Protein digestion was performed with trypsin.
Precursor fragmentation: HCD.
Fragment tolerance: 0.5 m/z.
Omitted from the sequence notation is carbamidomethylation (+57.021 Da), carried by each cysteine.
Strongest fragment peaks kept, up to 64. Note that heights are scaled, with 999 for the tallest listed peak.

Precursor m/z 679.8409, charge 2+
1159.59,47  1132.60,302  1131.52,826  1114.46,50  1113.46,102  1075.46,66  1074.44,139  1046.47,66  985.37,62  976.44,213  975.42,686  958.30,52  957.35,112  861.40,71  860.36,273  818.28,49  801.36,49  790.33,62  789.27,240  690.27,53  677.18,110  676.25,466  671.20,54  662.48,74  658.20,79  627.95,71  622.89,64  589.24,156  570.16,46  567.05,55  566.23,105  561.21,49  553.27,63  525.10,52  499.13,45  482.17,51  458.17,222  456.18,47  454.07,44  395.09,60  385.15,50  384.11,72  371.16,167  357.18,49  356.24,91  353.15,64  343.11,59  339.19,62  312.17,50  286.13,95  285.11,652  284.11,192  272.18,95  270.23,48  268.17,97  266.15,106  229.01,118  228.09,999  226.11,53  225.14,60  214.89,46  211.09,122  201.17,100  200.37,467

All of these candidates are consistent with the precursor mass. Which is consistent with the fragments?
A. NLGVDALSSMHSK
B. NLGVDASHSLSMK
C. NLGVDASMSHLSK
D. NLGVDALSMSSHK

Option D.

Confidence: 99%
Peaks accounted for: 211.09 -> b2-NH3, 228.09 -> b2, 266.15 -> y2-H2O, 268.17 -> b3-NH3, 284.11 -> y2, 285.11 -> b3, 353.15 -> y3-H2O, 356.24 -> a4, 371.16 -> y3, 384.11 -> b4, 458.17 -> y4, 482.17 -> b5-NH3, 499.13 -> b5, 553.27 -> b6-NH3, 566.23 -> y11++, 570.16 -> b6, 589.24 -> y5, 622.89 -> y12++, 658.20 -> y6-H2O, 676.25 -> y6, 677.18 -> y6 13C, 789.27 -> y7, 790.33 -> y7 13C, 860.36 -> y8, 861.40 -> y8 13C, 957.35 -> y9-H2O, 975.42 -> y9, 976.44 -> y9 13C, 1074.44 -> y10, 1075.46 -> b11, 1113.46 -> y11-H2O, 1131.52 -> y11, 1132.60 -> y11 13C